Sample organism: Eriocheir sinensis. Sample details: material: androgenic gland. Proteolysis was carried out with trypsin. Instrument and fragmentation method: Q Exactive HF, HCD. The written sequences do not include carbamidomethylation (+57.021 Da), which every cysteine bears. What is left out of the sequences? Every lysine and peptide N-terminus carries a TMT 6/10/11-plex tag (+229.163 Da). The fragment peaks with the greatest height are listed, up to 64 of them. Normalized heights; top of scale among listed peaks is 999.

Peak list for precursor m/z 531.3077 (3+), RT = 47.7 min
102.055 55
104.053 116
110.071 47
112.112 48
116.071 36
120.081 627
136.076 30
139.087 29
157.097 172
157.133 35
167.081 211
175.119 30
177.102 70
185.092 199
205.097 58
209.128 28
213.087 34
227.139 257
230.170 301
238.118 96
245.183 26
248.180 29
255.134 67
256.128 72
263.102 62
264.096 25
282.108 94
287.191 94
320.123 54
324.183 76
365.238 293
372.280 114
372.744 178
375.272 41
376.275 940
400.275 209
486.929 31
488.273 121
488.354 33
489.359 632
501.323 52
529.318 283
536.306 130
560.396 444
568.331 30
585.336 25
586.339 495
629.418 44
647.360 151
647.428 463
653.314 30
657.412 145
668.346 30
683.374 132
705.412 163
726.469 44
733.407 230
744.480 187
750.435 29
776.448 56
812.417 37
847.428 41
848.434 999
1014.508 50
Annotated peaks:
102.06 imm. E
120.08 imm. F
157.10 internal PS-CO
167.08 internal PS-H2O
177.10 internal GF-CO
185.09 internal PS
205.10 internal GF
213.09 internal DP
230.17 whole tag
238.12 internal PSA-H2O
245.18 y2++
256.13 internal PSA
263.10 internal FD
287.19 b1
320.12 internal GFD
372.28 a2
372.74 y5++
376.28 y1
400.28 b2
489.36 y2
501.32 a3
529.32 b3
560.40 y3
568.33 b4-H2O
586.34 b4
629.42 y4-H2O
647.43 y4
705.41 a5
726.47 y5-H2O
733.41 b5
744.48 y5
848.43 b6
1014.51 b8-H2O
Call: GIEGFDPSALK, probability 0.99
Elemental formula: C67[13C]8H120N14[15N]2O21
Monoisotopic mass: 1590.9023 Da
Error: -0.6 ppm
Share of listed intensity explained: 77%
Bond coverage: 10 of 10